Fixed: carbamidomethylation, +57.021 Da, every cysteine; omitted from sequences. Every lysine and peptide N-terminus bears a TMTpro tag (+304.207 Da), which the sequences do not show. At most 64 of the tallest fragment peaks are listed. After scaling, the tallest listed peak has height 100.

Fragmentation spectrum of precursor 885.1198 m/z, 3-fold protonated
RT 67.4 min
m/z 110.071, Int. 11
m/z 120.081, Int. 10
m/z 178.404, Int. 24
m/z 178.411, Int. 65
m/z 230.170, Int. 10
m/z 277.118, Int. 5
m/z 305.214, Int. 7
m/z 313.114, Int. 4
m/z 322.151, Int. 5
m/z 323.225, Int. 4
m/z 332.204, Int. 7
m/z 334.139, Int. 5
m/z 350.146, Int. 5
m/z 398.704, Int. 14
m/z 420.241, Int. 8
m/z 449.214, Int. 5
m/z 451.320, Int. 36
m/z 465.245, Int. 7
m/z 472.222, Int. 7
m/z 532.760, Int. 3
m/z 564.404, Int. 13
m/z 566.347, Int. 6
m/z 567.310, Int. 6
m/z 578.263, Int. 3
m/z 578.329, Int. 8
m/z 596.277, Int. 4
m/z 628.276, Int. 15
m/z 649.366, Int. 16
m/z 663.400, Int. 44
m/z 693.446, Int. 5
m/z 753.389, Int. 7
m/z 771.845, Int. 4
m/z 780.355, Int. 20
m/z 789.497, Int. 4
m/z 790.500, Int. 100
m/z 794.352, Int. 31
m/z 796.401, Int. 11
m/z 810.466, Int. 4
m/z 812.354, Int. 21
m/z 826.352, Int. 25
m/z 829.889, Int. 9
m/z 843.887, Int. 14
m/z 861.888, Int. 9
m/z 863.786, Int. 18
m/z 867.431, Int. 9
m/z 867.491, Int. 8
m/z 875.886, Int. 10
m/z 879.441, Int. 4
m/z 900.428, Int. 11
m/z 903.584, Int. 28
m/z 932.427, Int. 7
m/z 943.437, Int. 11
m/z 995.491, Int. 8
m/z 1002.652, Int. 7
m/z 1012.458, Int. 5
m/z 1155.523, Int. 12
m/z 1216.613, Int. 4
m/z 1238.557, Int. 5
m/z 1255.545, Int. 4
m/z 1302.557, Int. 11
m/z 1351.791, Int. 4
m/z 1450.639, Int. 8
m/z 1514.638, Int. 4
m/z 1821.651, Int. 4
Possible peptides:
* DFWNQCM(+15.99)PDHVIPEIK: high
Monoisotopic mass: 2652.3326 Da; Precursor error: +1.9 ppm; Intensity explained: 48%; Organism: Homo sapiens
Ions assigned: [(110.071, "Imm-H"), (120.081, "Imm-F"), (305.214, "tag ion"), (350.146, "internal PDH"), (420.241, "b1"), (449.214, "internal PDHV"), (451.320, "y1"), (465.245, "internal DHVI"), (564.404, "y2"), (567.310, "b2"), (693.446, "y3"), (753.389, "b3"), (790.500, "y4"), (826.352, "b10++"), (863.786, "precursor-CH4SO+++"), (867.431, "b4"), (875.886, "b11++"), (879.441, "precursor-NH3+++"), (903.584, "y5"), (932.427, "b12++"), (995.491, "b5"), (1002.652, "y6"), (1155.523, "b6"), (1238.557, "b7-CH4SO"), (1302.557, "b7"), (1351.791, "y9"), (1450.639, "b9-CH4SO"), (1514.638, "b9")]

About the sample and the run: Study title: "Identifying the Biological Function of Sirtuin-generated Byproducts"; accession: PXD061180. The material is from Homo sapiens. Conditions of this sample: strain: HCT116; material: cell lysate; extract: soluble fraction after 48-58 °C heat gradient; multiplexed treatments: water control, O-acetyl-ADP-ribose, ADP-ribose, nicotinamide, NAD, AMP (1 mM each). The digestion used trypsin. Setup: Orbitrap Fusion Lumos, HCD.